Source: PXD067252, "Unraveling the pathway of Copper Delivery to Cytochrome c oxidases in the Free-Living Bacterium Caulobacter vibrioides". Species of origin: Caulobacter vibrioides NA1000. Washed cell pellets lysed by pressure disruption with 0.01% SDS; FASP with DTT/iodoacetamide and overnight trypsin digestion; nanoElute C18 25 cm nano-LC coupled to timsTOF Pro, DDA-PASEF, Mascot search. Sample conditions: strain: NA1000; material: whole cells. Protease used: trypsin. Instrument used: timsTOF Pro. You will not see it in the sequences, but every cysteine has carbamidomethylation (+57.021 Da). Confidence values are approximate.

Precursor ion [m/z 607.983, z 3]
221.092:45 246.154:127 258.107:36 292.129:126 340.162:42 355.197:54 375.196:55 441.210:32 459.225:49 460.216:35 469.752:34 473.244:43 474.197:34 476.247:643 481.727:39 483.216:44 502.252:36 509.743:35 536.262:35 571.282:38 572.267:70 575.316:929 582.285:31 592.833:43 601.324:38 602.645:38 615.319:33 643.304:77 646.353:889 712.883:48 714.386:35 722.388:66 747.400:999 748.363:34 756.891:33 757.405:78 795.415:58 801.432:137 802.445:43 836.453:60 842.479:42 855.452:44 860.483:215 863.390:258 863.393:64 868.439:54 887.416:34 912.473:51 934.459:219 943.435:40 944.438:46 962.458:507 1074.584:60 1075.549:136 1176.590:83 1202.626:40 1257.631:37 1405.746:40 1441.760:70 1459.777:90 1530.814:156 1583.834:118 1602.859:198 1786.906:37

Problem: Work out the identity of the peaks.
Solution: y2 = 246.154, y3 = 375.196, y4 = 476.247, y5 = 575.316, y6 = 646.353, y7 = 747.400, y8 = 860.483, y10 = 1074.584, y13 = 1459.777, y14 = 1530.814, y15²⁺ = 801.432, b2 = 221.092, b3 = 292.129, b7 = 748.363, b8 = 863.390, b9 = 962.458, b9²⁺ = 481.727, b10 = 1075.549, b11 = 1176.590, y8-H2O = 842.479, y11-H2O²⁺ = 592.833, y13-H2O = 1441.760, y15-H2O = 1583.834, b5-NH3 = 474.197, a9 = 934.459, int. QE = 258.107

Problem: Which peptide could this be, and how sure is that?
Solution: GYAAQEKDVLTAVTEAR (confident)

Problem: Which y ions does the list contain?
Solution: y2, y3, y4, y5, y6, y7, y8, y10, y13, y14 and y15.